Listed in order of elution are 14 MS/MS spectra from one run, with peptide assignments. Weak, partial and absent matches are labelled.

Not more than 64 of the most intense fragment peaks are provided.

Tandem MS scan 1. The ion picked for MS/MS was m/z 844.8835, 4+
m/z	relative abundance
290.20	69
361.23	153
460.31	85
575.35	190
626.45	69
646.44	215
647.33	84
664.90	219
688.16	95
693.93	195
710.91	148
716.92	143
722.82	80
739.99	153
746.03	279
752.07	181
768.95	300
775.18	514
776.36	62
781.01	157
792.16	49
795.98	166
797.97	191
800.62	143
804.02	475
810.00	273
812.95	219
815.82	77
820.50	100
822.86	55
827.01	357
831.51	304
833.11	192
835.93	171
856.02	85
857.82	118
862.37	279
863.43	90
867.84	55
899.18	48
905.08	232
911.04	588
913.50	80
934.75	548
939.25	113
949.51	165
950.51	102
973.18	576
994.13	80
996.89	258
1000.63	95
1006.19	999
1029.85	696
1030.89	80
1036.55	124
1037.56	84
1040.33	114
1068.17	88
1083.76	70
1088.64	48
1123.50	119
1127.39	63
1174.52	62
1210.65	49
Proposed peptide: [TMT6plex]-DVEHHPLLAENDNYDSSSSSSSEADVADR with an M+1 precursor - 90%; alternatively [TMT6plex]-DVEHHPLLAENDN[Deamidated]YDSSSSSSSEADVADR - 5%
Either deamidation, or the instrument picked a heavier isotope.
Modified residues: a TMT 6/10/11-plex tag on the N-terminus
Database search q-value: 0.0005
Taxon: Homo sapiens
What each peak is (best match): 290.20 y2, 361.23 y3, 460.31 y4, 575.35 y5, 626.45 b14(3+), 646.44 y6, 647.33 y6 isotope, 664.90 b15(3+), 693.93 b16(3+), 722.82 b17(3+), 775.18 y7, 776.36 y7 isotope, 781.01 b19(3+), 800.62 b12(2+), 810.00 b20(3+), 822.86 y16-H2O(2+), 831.51 y16(2+), 862.37 y8, 863.43 y8 isotope, 867.84 b22(3+), 911.04 b23(3+), 934.75 b24(3+), 939.25 b14(2+), 949.51 y9, 950.51 y9 isotope, 973.18 b25(3+), 996.89 b15(2+), 1006.19 b26(3+), 1029.85 b27(3+), 1036.55 y10, 1037.56 y10 isotope, 1040.33 b16(2+), 1068.17 y20(2+) or b28(3+), 1083.76 b17(2+), 1123.50 y11, 1127.39 b18(2+), 1210.65 y12

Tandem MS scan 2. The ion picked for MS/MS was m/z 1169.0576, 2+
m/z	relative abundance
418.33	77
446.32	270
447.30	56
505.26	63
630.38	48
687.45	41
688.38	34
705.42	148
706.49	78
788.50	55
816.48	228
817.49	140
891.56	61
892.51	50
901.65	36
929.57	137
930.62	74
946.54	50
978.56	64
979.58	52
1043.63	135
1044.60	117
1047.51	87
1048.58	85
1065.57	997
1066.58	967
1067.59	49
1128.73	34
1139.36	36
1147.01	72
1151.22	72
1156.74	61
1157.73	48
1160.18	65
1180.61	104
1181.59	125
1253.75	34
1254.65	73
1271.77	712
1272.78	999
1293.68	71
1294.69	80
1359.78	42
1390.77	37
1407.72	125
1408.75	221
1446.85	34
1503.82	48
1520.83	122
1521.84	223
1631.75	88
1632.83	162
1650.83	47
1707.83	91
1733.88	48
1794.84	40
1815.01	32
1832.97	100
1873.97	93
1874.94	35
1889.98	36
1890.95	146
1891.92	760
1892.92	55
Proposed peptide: [TMT6plex]-SEPSGEIN[Deamidated]IDSSGETVGSGER - 90%
Modified residues: a TMT 6/10/11-plex tag on the N-terminus and deamidation on N8
Taxon: Homo sapiens
What each peak is: 418.33 a2, 446.32 b2, 447.30 b2 isotope, 505.26 y5, 630.38 b4, 705.42 y7, 706.49 y7 isotope, 788.50 a6, 816.48 b6, 891.56 y9, 901.65 a7, 929.57 b7, 930.62 b7 isotope, 946.54 y19(2+), 978.56 y10, 1044.60 b8, 1047.51 y11-H2O, 1065.57 y11, 1160.18 precursor-H2O(2+), 1180.61 y12, 1254.65 b10-H2O, 1272.78 b10, 1293.68 y13, 1359.78 b11, 1390.77 y14-H2O, 1408.75 y14, 1446.85 b12, 1521.84 y15, 1632.83 b14, 1650.83 y16, 1707.83 y17, 1733.88 b15, 1794.84 y18, 1815.01 b16-H2O, 1832.97 b16, 1873.97 y19-H2O, 1889.98 b17, 1891.92 y19, 1892.92 y19 isotope

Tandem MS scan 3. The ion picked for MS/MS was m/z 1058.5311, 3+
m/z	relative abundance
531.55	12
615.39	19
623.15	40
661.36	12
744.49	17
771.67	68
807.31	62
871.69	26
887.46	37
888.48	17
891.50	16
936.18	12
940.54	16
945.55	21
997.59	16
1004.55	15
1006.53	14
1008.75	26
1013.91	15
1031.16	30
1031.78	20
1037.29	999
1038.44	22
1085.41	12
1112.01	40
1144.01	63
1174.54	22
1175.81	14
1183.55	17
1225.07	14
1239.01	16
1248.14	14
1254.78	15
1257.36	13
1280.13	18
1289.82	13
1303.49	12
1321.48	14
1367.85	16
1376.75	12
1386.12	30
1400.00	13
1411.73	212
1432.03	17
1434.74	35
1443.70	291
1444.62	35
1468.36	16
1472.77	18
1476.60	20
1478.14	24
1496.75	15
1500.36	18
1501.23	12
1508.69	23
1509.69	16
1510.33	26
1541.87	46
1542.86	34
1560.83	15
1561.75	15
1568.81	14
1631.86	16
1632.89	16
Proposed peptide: [TMT6plex]-QQEEM[Oxidation]LGLQ[Deamidated]EEAPAEK[TMT6plex]PEEEDLR - 50%; alternatively [TMT6plex]-QQEEM[Oxidation]LGLQEEAPAEK[TMT6plex]PEEEDLR with an M+1 precursor - 35%
Either deamidation, or the instrument picked a heavier isotope.
Taxon: Homo sapiens
What each peak is (best match): 623.15 y8(2+), 771.67 y11(2+), 807.31 y12(2+), 871.69 y13(2+), 887.46 y7, 888.48 y7 isotope, 1144.01 b16(2+), 1174.54 b8, 1386.12 b20(2+), 1434.74 b21-H2O(2+), 1443.70 b21(2+), 1541.87 y11, 1542.86 y11 isotope

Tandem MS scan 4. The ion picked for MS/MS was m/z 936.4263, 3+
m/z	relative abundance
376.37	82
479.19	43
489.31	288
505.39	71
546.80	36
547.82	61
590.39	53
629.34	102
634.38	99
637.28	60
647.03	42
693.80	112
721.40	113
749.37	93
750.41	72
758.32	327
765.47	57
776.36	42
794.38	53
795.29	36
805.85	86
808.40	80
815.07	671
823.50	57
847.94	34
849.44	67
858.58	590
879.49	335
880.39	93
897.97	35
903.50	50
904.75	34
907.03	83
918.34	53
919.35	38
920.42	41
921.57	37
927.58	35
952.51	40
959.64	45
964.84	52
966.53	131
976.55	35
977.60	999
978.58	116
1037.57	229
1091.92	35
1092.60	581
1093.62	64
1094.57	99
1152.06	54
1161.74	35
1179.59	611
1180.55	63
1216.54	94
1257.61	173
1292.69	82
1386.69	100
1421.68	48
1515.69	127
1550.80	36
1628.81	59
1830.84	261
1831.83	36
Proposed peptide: [TMT6plex]-ASSDMSASAGYEEISDPDMEEK[TMT6plex] - 99%
Modified residues: a TMT 6/10/11-plex tag on the N-terminus and a TMT 6/10/11-plex tag on K22
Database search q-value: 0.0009
Taxon: Homo sapiens
What each peak is: 376.37 y1, 489.31 y6(2+), 505.39 y2, 546.80 y7(2+), 547.82 b10(2+), 590.39 b4, 629.34 b11(2+), 634.38 y3, 647.03 y9(2+), 693.80 b12(2+), 721.40 b5, 749.37 b13-H2O(2+), 758.32 b13(2+), 765.47 y4, 805.85 b14-H2O(2+), 808.40 b6, 815.07 b14(2+), 858.58 b15(2+), 879.49 b7, 907.03 b16-H2O(2+), 966.53 b8, 977.60 y6, 978.58 y6 isotope, 1037.57 b9, 1092.60 y7, 1093.62 y7 isotope, 1094.57 b10, 1152.06 b20(2+), 1179.59 y8, 1180.55 y8 isotope, 1216.54 b21(2+), 1257.61 b11, 1292.69 y9, 1386.69 b12, 1421.68 y10, 1515.69 b13, 1550.80 y11, 1628.81 b14, 1830.84 b16, 1831.83 b16 isotope

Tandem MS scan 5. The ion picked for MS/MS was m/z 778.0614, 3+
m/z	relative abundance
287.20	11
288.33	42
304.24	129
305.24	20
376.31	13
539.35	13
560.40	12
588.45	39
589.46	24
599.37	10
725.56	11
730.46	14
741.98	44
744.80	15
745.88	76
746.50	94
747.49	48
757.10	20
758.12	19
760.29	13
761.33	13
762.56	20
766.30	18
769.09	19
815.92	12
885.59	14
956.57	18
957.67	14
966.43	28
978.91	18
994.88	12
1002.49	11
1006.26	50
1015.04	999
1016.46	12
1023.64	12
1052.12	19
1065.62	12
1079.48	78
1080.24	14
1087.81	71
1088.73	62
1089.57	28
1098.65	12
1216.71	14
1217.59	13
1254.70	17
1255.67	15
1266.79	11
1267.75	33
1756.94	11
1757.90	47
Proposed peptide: [TMT6plex]-GGPFWPQVTLNSQDRDER with an M+1 precursor - 45%; alternatively [TMT6plex]-GGPFWPQVTLN[Deamidated]SQDRDER - 20%; alternatively [TMT6plex]-GGPFWPQVTLNSQ[Deamidated]DRDER - 10%
Either deamidation, or the instrument picked a heavier isotope.
What each peak is (best match): 288.33 y4(2+), 304.24 y2, 588.45 b4, 746.50 a5, 1079.48 b17(2+), 1756.94 b14

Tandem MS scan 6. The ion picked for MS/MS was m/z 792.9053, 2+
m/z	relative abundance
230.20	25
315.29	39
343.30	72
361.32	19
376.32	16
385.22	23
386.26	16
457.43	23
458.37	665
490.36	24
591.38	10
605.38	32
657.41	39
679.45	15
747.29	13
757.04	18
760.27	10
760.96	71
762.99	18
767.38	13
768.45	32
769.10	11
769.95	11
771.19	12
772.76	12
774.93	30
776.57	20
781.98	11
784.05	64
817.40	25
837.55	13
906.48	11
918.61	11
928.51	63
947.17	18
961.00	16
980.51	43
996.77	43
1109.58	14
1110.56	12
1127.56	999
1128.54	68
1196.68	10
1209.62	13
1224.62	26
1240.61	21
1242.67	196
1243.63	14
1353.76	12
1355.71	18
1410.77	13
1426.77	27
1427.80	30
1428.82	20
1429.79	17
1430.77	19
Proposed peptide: [TMT6plex]-IN[Deamidated]FYC[Carbamidomethyl]PGSALGR - 99%
Modified residues: a TMT 6/10/11-plex tag on the N-terminus, deamidation on N2 and carbamidomethylation on C5
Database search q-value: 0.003
Taxon: Homo sapiens
What each peak is: 315.29 a1, 343.30 b1, 458.37 b2, 605.38 b3, 657.41 y7, 768.45 b4, 784.05 precursor-H2O(2+), 817.40 y8, 928.51 b5, 980.51 y9, 1127.56 y10, 1128.54 y10 isotope, 1224.62 y11-H2O, 1240.61 b9, 1242.67 y11, 1243.63 y11 isotope, 1353.76 b10, 1410.77 b11

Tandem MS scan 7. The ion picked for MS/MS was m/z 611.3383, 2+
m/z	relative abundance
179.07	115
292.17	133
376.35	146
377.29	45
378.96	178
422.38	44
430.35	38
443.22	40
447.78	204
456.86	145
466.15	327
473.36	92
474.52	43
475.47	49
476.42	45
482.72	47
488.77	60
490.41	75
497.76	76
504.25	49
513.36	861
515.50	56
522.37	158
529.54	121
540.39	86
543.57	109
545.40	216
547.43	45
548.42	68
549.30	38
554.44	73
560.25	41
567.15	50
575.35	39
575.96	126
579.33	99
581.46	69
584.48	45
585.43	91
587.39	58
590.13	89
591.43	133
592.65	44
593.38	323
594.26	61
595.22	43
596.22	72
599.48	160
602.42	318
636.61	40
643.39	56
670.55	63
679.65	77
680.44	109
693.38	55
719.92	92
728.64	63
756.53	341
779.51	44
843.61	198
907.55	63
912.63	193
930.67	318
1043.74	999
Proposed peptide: [TMT6plex]-TVVNISSLC[Carbamidomethyl] - 99%
Modified residues: a TMT 6/10/11-plex tag on the N-terminus and carbamidomethylation on C9
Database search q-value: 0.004
Taxon: Homo sapiens
Cleavage: one end was not made by the enzyme
What each peak is: 179.07 y1, 292.17 y2, 430.35 b2, 466.15 y4, 529.54 b3, 579.33 y5, 602.42 precursor-H2O(2+), 643.39 b4, 693.38 y6, 756.53 b5, 843.61 b6, 912.63 b7-H2O, 930.67 b7, 1043.74 b8

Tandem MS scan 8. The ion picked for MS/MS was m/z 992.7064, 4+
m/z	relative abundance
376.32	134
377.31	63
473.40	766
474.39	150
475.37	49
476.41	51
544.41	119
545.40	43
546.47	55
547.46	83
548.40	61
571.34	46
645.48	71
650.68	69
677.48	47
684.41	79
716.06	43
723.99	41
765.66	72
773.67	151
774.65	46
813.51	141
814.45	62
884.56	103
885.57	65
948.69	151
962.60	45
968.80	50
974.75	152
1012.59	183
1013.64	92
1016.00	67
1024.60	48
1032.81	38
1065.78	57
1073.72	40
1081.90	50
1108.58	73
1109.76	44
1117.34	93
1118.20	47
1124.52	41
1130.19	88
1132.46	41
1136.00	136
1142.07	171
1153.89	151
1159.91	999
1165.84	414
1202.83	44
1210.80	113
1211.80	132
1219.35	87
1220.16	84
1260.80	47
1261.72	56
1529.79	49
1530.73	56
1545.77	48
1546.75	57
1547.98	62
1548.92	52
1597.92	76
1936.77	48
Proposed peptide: [TMT6plex]-DPELEAQGDDM[Oxidation]VC[Carbamidomethyl]DDPEAGEMTSENLVQTAPK[TMT6plex] with an M+2 precursor - 65%; alternatively [TMT6plex]-DPELEAQGDDMVC[Carbamidomethyl]DDPEAGEM[Oxidation]TSENLVQTAPK[TMT6plex] with an M+2 precursor - 10%; alternatively [TMT6plex]-DPELEAQ[Deamidated]GDDM[Oxidation]VC[Carbamidomethyl]DDPEAGEMTSENLVQTAPK[TMT6plex] with an M+1 precursor - 10%
Taxon: Homo sapiens
What each peak is (best match): 376.32 y1, 473.40 y2, 474.39 y2 isotope, 544.41 y3, 545.40 y3 isotope, 571.34 b3, 645.48 y4, 684.41 b4, 773.67 y5 or b12(2+), 813.51 b5, 814.45 b5 isotope, 884.56 b6, 885.57 b6 isotope, 1012.59 b7, 1013.64 b7 isotope, 1016.00 y17(2+), 1073.72 y18(2+), 1117.34 b18(2+), 1210.80 y9-H2O, 1260.80 y21(2+), 1529.79 y12-H2O, 1545.77 b12, 1546.75 b12 isotope, 1547.98 y12, 1548.92 y12 isotope

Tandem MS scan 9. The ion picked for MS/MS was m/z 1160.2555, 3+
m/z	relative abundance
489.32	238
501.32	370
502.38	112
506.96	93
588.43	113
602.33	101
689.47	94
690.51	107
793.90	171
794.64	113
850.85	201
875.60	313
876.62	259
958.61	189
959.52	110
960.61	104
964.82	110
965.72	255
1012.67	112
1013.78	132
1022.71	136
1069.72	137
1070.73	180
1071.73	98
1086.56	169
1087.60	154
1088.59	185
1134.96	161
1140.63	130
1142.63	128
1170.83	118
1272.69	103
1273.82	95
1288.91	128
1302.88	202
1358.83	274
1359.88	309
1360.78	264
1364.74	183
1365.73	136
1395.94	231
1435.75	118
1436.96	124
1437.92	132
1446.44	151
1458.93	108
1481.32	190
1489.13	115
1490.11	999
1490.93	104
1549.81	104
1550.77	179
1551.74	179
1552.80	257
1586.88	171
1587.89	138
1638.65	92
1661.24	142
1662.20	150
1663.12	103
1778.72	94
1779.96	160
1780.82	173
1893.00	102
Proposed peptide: [TMT6plex]-VGDSPC[Carbamidomethyl]LGAGGYADNDIGAVSTTGHGESILK[TMT6plex] with an M+2 precursor - 95%
Modified residues: a TMT 6/10/11-plex tag on the N-terminus, carbamidomethylation on C6 and a TMT 6/10/11-plex tag on K31
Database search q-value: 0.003
Taxon: Homo sapiens
What each peak is: 489.32 y2, 501.32 b3, 502.38 b3 isotope, 506.96 y7(2+), 588.43 b4, 689.47 y4, 875.60 y6, 958.61 b7, 959.52 b7 isotope, 964.82 y17(2+), 1012.67 y7, 1069.72 y8, 1086.56 b9, 1170.83 y9, 1358.83 y11, 1489.13 y28(2+), 1549.81 b14, 1778.72 b16

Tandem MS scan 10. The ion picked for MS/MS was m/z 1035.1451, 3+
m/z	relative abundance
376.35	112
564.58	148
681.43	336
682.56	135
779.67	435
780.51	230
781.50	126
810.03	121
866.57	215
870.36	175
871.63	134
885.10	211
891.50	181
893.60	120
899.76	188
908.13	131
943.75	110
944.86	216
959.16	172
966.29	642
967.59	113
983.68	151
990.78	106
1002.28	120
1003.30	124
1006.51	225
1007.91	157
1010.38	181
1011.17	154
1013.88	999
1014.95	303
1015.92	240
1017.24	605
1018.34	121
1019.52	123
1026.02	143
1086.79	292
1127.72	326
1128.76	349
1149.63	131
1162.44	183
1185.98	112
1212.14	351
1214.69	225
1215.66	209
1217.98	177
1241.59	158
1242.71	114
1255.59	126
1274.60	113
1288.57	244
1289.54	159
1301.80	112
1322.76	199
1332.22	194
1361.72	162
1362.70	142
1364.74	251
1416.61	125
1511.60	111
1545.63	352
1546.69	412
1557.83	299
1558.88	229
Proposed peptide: [TMT6plex]-DSSSEMFC[Carbamidomethyl]DQEPVFSPHLVSQGSFR with an M+1 precursor - 90%
Modified residues: a TMT 6/10/11-plex tag on the N-terminus and carbamidomethylation on C8
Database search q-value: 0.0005
Taxon: Homo sapiens
What each peak is: 564.58 y10(2+), 681.43 y6, 682.56 y6 isotope, 779.67 y14(2+), 780.51 y7, 781.50 y7 isotope, 866.57 b6, 871.63 b13(2+), 891.50 y23(3+), 893.60 y8, 908.13 y16(2+), 944.86 b14(2+), 1127.72 y10, 1162.44 b18(2+), 1214.69 y11, 1215.66 y11 isotope, 1288.57 b9, 1289.54 b9 isotope, 1361.72 y12, 1362.70 y12 isotope, 1416.61 b10, 1545.63 b11, 1546.69 b11 isotope, 1557.83 y14, 1558.88 y14 isotope

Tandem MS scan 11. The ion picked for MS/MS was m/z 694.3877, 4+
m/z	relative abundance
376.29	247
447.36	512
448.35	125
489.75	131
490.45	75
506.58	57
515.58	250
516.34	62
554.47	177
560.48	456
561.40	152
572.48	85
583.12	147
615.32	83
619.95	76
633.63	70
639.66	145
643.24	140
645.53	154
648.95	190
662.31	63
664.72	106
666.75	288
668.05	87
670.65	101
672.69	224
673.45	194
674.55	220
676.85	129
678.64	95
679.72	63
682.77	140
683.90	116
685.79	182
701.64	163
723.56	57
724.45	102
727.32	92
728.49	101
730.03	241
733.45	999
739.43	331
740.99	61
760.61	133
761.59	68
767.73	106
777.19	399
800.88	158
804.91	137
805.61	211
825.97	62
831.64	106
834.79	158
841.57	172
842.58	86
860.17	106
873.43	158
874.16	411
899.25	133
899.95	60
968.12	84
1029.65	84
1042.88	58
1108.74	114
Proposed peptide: [TMT6plex]-DGNVLLHEMQ[Deamidated]IQHPTASLIAK[TMT6plex] - 50%; alternatively [TMT6plex]-DGNVLLHEMQIQ[Deamidated]HPTASLIAK[TMT6plex] - 45%
Localization is not certain.
Taxon: Homo sapiens
What each peak is (best match): 376.29 y1, 447.36 y2, 448.35 y2 isotope, 515.58 y8(2+), 516.34 b3, 554.47 b8(2+), 560.48 y3, 561.40 y3 isotope, 615.32 b4, 619.95 b9(2+), 728.49 b5, 739.43 b18(3+), 740.99 b11(2+), 760.61 y5, 761.59 y5 isotope, 777.19 b19(3+), 804.91 b12(2+), 831.64 y6, 834.79 y13(2+), 841.57 b6, 842.58 b6 isotope, 873.43 b13(2+), 899.25 y14(2+), 1029.65 y8

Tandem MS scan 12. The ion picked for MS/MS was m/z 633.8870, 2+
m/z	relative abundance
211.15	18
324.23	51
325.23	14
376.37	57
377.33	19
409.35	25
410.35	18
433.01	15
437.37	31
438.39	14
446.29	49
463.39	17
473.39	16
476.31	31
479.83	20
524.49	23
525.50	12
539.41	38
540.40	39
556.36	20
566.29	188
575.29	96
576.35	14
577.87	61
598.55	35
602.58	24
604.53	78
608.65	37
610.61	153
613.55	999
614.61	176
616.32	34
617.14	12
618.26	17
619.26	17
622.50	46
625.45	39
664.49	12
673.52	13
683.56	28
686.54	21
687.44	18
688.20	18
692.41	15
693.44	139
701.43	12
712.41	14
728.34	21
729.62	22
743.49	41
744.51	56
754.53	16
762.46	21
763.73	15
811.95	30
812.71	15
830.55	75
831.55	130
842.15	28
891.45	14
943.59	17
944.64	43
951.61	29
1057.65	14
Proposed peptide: LPLISGFYK[TMT6plex] - 90%
Modified residues: a TMT 6/10/11-plex tag on K9
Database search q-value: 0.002
Taxon: Homo sapiens
What each peak is: 324.23 b3, 376.37 y1, 377.33 y1 isotope, 409.35 a4, 437.37 b4, 524.49 b5, 539.41 y2, 686.54 y3, 728.34 b7, 743.49 y4, 830.55 y5

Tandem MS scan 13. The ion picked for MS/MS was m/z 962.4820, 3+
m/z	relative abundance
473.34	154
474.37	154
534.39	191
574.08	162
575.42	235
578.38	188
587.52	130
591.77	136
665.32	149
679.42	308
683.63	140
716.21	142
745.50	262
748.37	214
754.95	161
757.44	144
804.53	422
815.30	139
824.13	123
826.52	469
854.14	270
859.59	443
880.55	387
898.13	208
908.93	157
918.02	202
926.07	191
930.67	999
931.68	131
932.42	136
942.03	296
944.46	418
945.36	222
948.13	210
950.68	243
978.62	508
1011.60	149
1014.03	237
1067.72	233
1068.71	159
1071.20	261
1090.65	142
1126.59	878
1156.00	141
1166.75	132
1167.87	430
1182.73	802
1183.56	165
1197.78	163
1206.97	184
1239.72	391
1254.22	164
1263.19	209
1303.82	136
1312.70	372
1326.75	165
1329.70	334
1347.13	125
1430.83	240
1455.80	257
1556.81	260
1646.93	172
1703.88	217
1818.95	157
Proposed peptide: [TMT6plex]-GAGYTFGQDISETFN[Deamidated]HANGLTLVSR - 98%
Modified residues: a TMT 6/10/11-plex tag on the N-terminus and deamidation on N15
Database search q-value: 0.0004
What each peak is: 474.37 y4, 534.39 y10(2+), 575.42 y5, 578.38 b4, 587.52 y16(3+), 665.32 y12(2+), 679.42 b5, 716.21 y13(2+), 745.50 y7, 824.13 y15(2+), 826.52 b6, 859.59 y8, 880.55 y16(2+), 930.67 y9, 931.68 y9 isotope, 978.62 b16(2+), 1011.60 b8, 1014.03 b17(2+), 1067.72 y10, 1068.71 y10 isotope, 1071.20 b18(2+), 1090.65 b19-H2O(2+), 1126.59 b9, 1156.00 b20(2+), 1182.73 y11, 1183.56 y11 isotope, 1197.78 b21-H2O(2+), 1206.97 b21(2+), 1239.72 b10, 1254.22 b22-H2O(2+), 1263.19 b22(2+), 1303.82 b23-H2O(2+), 1312.70 b23(2+), 1326.75 b11, 1329.70 y12, 1430.83 y13, 1455.80 b12, 1556.81 b13, 1646.93 y15, 1703.88 b14, 1818.95 b15

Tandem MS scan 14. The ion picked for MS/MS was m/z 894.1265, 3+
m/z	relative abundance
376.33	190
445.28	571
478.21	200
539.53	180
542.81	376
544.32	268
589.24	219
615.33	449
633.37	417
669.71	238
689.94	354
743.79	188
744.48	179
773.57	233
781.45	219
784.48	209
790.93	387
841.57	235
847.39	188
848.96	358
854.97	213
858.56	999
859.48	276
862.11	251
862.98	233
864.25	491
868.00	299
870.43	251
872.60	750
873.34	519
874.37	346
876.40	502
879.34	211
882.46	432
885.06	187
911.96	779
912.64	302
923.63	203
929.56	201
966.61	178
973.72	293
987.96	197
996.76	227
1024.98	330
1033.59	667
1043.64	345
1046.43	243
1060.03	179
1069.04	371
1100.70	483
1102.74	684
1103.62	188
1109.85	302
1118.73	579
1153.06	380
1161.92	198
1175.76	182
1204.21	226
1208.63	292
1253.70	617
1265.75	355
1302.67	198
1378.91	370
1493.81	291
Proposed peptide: [TMT6plex]-LTETVVTEYLN[Deamidated]SGNANEAVNGVR - 95%
Modified residues: a TMT 6/10/11-plex tag on the N-terminus and deamidation on N11
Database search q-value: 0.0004
Taxon: Homo sapiens
What each peak is: 445.28 y4, 544.32 y5, 615.33 y6, 744.48 y7, 773.57 b5, 790.93 b12(2+), 841.57 y8-NH3, 858.56 y8, 859.48 y8 isotope, 872.60 b6, 876.40 b14(2+), 911.96 b15(2+), 929.56 y9, 973.72 b7, 1033.59 b17(2+), 1043.64 y10, 1069.04 b18(2+), 1100.70 y11, 1102.74 b8, 1103.62 b8 isotope, 1109.85 b19-H2O(2+), 1118.73 b19(2+), 1175.76 b20(2+), 1204.21 b21(2+), 1253.70 b22(2+), 1265.75 b9, 1302.67 y13, 1378.91 b10, 1493.81 b11

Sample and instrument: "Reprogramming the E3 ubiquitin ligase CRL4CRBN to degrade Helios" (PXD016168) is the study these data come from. Biological source: Homo sapiens. Recorded for this sample: run type: fraction series; strain: Jurkat; material: cells; health: T-cell acute lymphoblastic leukemia cell line; time: 4 hours; tmt channels: vehicle (DMSO) x3, ALV1 1 µM, ALV2 1 µM; fraction: 21. The enzyme used for digestion was trypsin. Setup: Orbitrap Fusion Lumos, CID. Fragments were measured at unit resolution, so match them within 0.5 m/z.